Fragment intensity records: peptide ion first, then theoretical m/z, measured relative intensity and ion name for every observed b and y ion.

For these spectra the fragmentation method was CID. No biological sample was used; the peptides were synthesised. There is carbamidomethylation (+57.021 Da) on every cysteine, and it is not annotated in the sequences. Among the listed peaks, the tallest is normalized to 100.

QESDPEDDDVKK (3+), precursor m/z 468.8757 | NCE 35
pic 147.113 / 3 y1 | pic 187.642 / 2 y3^2 |
pic 245.155 / 5 y4^2 | pic 258.108 / 6 b2 |
pic 275.208 / 2 y2 | pic 302.669 / 8 y5^2 |
pic 360.182 / 10 y6^2 | pic 374.276 / 7 y3 |
pic 424.703 / 22 y7^2 | pic 460.167 / 53 b4 |
pic 473.230 / 100 y8^2 | pic 489.303 / 7 y4 |
pic 530.743 / 18 y9^2 | pic 557.220 / 8 b5 |
pic 574.259 / 75 y10^2 | pic 604.330 / 5 y5 |
pic 629.757 / 17 b11^2 | pic 638.781 / 15 y11^2 |
pic 686.263 / 2 b6 | pic 719.357 / 9 y6 |
pic 848.400 / 1 y7

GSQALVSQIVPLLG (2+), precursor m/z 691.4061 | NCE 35
pic 399.260 / 73 y4 | pic 457.241 / 4 b5 |
pic 498.329 / 18 y5 | pic 556.309 / 55 b6 |
pic 611.413 / 5 y6 | pic 643.341 / 13 b7 |
pic 739.471 / 4 y7 | pic 771.400 / 2 b8 |
pic 826.503 / 65 y8 | pic 884.484 / 22 b9 |
pic 925.572 / 6 y9 | pic 983.552 / 100 b10 |
pic 1193.689 / 11 b12

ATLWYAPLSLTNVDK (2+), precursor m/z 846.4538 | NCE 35
pic 262.140 / 1 y2 | pic 472.255 / 9 b4 |
pic 475.251 / 3 y4 | pic 576.299 / 6 y5 |
pic 635.319 / 15 b5 | pic 689.383 / 9 y6 |
pic 703.869 / 15 y12^2 | pic 706.356 / 29 b6 |
pic 760.411 / 9 y13^2 | pic 776.415 / 9 y7 |
pic 889.499 / 1 y8 | pic 916.493 / 6 b8 |
pic 986.552 / 100 y9 | pic 1003.525 / 2 b9 |
pic 1057.589 / 63 y10 | pic 1116.609 / 3 b10 |
pic 1217.656 / 2 b11 | pic 1220.652 / 45 y11 |
pic 1406.731 / 8 y12 | pic 1430.768 / 4 b13 |
pic 1545.795 / 1 b14

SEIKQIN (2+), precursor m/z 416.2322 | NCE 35
pic 133.061 / 16 y1 | pic 217.082 / 62 b2 |
pic 246.145 / 3 y2 | pic 308.195 / 2 y5^2 |
pic 330.166 / 15 b3 | pic 350.205 / 3 b6^2 |
pic 372.716 / 1 y6^2 | pic 374.203 / 3 y3 |
pic 458.261 / 1 b4 | pic 502.298 / 34 y4 |
pic 586.320 / 4 b5 | pic 615.382 / 100 y5 |
pic 699.404 / 59 b6

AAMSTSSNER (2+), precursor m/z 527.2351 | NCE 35
pic 175.119 / 4 y1 | pic 274.122 / 11 b3 |
pic 304.162 / 7 y2 | pic 347.162 / 1 y6^2 |
pic 361.154 / 12 b4 | pic 418.204 / 24 y3 |
pic 456.198 / 100 y8^2 | pic 462.202 / 17 b5 |
pic 491.717 / 8 y9^2 | pic 505.237 / 56 y4 |
pic 549.234 / 8 b6 | pic 592.269 / 57 y5 |
pic 636.266 / 5 b7 | pic 693.316 / 38 y6 |
pic 750.309 / 2 b8 | pic 780.348 / 62 y7 |
pic 879.351 / 6 b9 | pic 911.389 / 13 y8

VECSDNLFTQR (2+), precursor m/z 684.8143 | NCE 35
pic 229.118 / 8 b2 | pic 303.178 / 8 y2 |
pic 389.149 / 15 b3 | pic 389.714 / 2 y6^2 |
pic 404.225 / 63 y3 | pic 476.181 / 2 b4 |
pic 551.294 / 62 y4 | pic 570.759 / 100 y9^2 |
pic 591.208 / 11 b5 | pic 635.280 / 7 y10^2 |
pic 664.378 / 16 y5 | pic 705.251 / 5 b6 |
pic 778.421 / 17 y6 | pic 818.335 / 19 b7 |
pic 893.448 / 13 y7 | pic 965.403 / 18 b8 |
pic 980.480 / 32 y8 | pic 1066.451 / 4 b9 |
pic 1140.510 / 32 y9 | pic 1194.510 / 5 b10